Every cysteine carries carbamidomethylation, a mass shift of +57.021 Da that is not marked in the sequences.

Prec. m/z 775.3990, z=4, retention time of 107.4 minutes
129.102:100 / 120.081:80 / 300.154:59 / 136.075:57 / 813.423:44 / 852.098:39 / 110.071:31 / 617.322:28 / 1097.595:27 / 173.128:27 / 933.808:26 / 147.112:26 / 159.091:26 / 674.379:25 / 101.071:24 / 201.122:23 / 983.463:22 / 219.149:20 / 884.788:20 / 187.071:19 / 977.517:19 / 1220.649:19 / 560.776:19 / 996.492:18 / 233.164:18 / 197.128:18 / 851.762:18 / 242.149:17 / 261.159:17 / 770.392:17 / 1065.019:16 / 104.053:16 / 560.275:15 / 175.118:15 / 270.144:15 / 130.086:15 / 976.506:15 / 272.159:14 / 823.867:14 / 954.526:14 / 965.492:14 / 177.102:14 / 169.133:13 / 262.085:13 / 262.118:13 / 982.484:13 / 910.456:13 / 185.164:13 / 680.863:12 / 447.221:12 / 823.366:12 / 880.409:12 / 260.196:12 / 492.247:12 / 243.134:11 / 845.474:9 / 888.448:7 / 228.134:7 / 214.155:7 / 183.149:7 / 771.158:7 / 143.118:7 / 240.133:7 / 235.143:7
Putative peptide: ADIFVDPVLHTACALDIKHHCAAITPGR (high)
Elemental formula: C136H216N40O39S2 | Backbone bonds with an ion: 12 of 27 | Protein: Golgi apparatus protein 1 (GLG1, Q92896) | Protein positions: 1059-1086 | Organism: Homo sapiens | Observed mass: 3097.567 Da | Order taken from the database: A1-D2, P7-L9, T11-A12, C13-D16, I17-K18, H20-G27
Marked peaks: 110.071 (Imm-H); 120.081 (Imm-F); 175.118 (y1+); 187.071 (b2+); 272.159 (a3+); 300.154 (b3+); 447.221 (b4+); 560.275 (y10++); 560.776 (y10++ iso1); 680.863 (y12++); 813.423 (y22+++); 851.762 (y23+++); 852.098 (y23+++ iso1); 884.788 (y24+++); 910.456 (y16++); 933.808 (y25+++); 982.484 (y9+); 996.492 (y18++); 1065.019 (y19++)

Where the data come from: This one is from Homo sapiens. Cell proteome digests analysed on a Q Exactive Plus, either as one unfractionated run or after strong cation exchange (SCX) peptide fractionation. The protease here was trypsin. The technique used to fragment the peptides was HCD.